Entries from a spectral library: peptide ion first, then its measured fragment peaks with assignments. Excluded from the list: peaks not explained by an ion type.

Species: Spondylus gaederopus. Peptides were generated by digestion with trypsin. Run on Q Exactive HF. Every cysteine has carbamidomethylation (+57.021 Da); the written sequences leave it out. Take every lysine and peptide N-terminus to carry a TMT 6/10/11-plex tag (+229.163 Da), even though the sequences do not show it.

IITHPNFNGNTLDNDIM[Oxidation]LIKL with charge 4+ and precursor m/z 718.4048
120.081 9 imm. F
230.170 100 whole tag
343.254 7 b1
456.339 6 b2
489.360 39 y2
557.387 16 b3
602.445 28 y3
666.451 9 a4
694.447 34 b4
715.530 19 y4
798.567 20 y5-CH4SO
862.565 8 y5
905.543 16 b6
1024.613 8 a7
1052.612 10 b7
1166.655 15 b8
1223.674 15 b9
1320.693 7 b10-NH3
1337.717 32 b10
1420.755 37 b11-H2O
1438.768 27 b11
1649.852 7 b13-NH3
1666.878 14 b13
1877.923 14 b15-H2O
1895.948 22 b15
Estimated probability: 99%